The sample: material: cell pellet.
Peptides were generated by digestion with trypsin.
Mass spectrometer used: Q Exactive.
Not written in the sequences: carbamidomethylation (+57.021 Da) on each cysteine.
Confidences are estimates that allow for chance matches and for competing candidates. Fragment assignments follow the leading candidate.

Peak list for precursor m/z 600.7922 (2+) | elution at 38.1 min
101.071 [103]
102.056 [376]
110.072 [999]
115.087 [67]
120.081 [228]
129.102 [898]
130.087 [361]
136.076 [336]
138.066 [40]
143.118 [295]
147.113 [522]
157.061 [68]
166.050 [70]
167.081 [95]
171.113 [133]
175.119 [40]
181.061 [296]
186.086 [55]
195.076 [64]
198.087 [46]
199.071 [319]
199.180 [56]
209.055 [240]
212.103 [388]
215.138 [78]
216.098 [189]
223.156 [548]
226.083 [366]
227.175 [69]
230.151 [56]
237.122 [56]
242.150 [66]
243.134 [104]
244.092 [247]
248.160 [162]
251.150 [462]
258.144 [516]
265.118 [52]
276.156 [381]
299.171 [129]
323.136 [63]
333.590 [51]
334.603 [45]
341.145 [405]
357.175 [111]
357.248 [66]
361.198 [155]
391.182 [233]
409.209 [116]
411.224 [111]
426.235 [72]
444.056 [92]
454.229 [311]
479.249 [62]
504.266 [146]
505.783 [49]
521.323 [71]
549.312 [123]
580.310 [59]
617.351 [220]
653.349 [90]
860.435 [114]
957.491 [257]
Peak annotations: 147.113: y1, 276.156: y2, 391.182: y3, 504.266: y4, 617.351: y5, 860.435: y7, 957.491: y8, 479.249: y8^2, 244.092: b2, 341.145: b3, 129.102: y1-18, 130.087: y1-17, 258.144: y2-18, 226.083: b2-18, 323.136: b3-18, 102.056: a1, 216.098: a2, 357.175: internal-NEL, 454.229: internal-PNEL
Putative peptide: ENPNELLDEK
Reliability: 99%
Close rivals: none
Mods: none
Calculated mass: 1199.5670 Da
Error: +2.4 ppm
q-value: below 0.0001
Stretches of unproven order: E1-N2, N4-E5